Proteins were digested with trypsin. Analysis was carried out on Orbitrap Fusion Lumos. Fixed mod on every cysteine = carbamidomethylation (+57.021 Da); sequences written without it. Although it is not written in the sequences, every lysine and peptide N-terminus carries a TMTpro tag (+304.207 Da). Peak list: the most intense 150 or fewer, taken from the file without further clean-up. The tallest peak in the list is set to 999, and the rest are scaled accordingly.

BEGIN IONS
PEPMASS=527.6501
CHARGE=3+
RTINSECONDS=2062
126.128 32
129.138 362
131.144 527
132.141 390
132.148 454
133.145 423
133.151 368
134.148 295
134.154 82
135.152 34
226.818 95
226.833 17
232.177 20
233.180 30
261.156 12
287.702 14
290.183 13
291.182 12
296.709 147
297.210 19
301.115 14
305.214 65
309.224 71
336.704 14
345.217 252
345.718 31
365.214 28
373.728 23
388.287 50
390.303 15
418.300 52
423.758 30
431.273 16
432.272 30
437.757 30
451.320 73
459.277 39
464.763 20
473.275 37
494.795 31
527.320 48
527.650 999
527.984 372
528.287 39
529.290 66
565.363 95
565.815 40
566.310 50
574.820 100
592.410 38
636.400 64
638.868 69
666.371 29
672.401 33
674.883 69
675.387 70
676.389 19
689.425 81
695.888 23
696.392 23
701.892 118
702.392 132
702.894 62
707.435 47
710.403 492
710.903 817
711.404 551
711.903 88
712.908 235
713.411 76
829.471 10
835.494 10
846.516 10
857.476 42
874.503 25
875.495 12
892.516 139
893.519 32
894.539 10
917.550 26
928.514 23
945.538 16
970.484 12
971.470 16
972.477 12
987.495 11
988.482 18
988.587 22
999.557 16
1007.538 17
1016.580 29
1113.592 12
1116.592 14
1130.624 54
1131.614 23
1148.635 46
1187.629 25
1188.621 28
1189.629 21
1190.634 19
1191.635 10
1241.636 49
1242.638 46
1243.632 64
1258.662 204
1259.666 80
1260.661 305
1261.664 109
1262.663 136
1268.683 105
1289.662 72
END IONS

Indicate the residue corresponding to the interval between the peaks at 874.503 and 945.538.
Gap 71.035: alanine (A), residue mass 71.037.

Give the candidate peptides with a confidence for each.
#1 IRN[+0.9840]GQAANK (99%)

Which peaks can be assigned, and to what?
126.128: reporter
129.138: reporter
131.144: reporter
132.141: reporter
132.148: reporter
133.145: reporter
133.151: reporter
134.148: reporter
134.154: reporter
135.152: reporter
287.702: b2^2+
301.115: internal N[+0.9840]GQ
305.214: cleaved tag
336.704: b3-NH3^2+
345.217: b3^2+
345.718: b3^2+ 13C
365.214: b4-NH3^2+
373.728: b4^2+
390.303: a1
418.300: b1
437.757: b5^2+
451.320: y1
464.763: b6-NH3^2+
473.275: b6^2+
527.650: parent^3+
527.984: parent^3+ 13C
565.363: y2
565.815: b8^2+
636.400: y3
672.401: b3-NH3
689.425: b3
707.435: y4
835.494: y5
846.516: a5
857.476: b5-NH3
874.503: b5
875.495: y6-NH3
892.516: y6
893.519: y6 13C
917.550: a6
928.514: b6-NH3
945.538: b6
988.587: a7
999.557: b7-NH3
1007.538: y7
1016.580: b7
1113.592: b8-NH3
1130.624: b8

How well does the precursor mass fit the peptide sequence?
The calculated m/z comes out at 527.6503, for an error of -0.4 ppm.